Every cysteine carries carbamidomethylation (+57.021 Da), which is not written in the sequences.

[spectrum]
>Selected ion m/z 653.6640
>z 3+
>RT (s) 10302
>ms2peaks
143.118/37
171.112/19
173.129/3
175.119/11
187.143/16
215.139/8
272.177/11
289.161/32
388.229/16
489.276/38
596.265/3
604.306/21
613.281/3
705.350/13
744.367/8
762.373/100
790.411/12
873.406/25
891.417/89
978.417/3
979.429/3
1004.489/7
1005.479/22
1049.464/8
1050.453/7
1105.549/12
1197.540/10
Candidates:
1. GLEQNALQTLEGTDTVGGR	99%
Modifications: none | Formula: C80H135N25O32 | Monoisotopic mass: 1957.9705 Da | Error: -0.2 ppm | Matched intensity: 85% | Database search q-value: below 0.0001 | Protein match: DUF945 domain-containing protein (PP_1230, Q88NH9) | Protein positions: 262-280 | Organism: Pseudomonas putida | Neutral mass: 1957.970 Da | Order taken from the database: G1-L2, E3-Q8
What each peak is: a2 (143.118), b2 (171.112), y1 (175.119), TL-CO internal (187.143), TL internal (215.139), y3 (289.161), y4 (388.229), y5 (489.276), b6-NH3 (596.265), y6 (604.306), y7 (705.350), y8-H2O (744.367), y8 (762.373), y9-H2O (873.406), y9 (891.417), y10 (1004.489), y11 (1105.549)

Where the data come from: The sample was prepared from Pseudomonas putida KT2440. Experimental condition: strain: PaW85 (KT2440 isogenic); material: whole cells; genotype: rluA deletion; medium: M9 glucose + casamino acids; time: mid-log phase. The peptides come from proteins digested with trypsin. MS used: LTQ Orbitrap XL.